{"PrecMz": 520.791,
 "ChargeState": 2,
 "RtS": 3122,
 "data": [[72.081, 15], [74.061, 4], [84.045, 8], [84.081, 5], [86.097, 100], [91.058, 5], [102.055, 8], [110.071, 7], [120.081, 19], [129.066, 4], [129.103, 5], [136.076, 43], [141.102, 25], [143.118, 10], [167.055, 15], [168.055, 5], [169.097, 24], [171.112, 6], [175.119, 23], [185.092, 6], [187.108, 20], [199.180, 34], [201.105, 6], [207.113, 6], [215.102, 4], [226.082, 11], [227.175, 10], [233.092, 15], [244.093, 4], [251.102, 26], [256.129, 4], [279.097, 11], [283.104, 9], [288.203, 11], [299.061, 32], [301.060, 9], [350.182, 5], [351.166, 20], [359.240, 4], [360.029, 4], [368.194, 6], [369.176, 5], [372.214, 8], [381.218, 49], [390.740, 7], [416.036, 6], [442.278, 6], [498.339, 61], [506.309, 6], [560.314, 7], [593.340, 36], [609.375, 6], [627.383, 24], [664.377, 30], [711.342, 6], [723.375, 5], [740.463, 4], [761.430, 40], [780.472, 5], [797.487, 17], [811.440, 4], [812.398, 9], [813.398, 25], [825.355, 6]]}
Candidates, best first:
1. ENGLEPLLR | 0.99
Molecular formula: C45H77N13O15 | Explained intensity: 30% | Cleavages seen: 6 of 8 | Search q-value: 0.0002 | From protein: Small ribosomal subunit protein bS1 (Pden_4458, A1BAH8) | Position in protein: 124-132 | Neutral mass: 1039.567 Da | Order not shown by the fragments: E1-N2, P6-L7
Ion assignments:
m/z 84.05: imm E-H2O
m/z 86.10: imm L/I
m/z 102.06: a1
m/z 175.12: y1
m/z 226.08: b2-H2O
m/z 244.09: b2
m/z 283.10: b3-H2O
m/z 288.20: y2
m/z 498.34: y4
m/z 609.38: y5-H2O
m/z 627.38: y5
m/z 740.46: y6
m/z 797.49: y7
Apparently also in the isolation window: YDPASFALR, charge 2, m/z 520.26; its peaks: b2 279.10, y3 359.24, y4 506.31, y5 593.34, y6 664.38, y7 761.43

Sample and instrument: Sample source (organism): Paracoccus denitrificans SD1. The sample: material: cells. Protein cleavage by trypsin. The mass spectrometer used was Orbitrap Exploris 480, with HCD as the fragmentation method.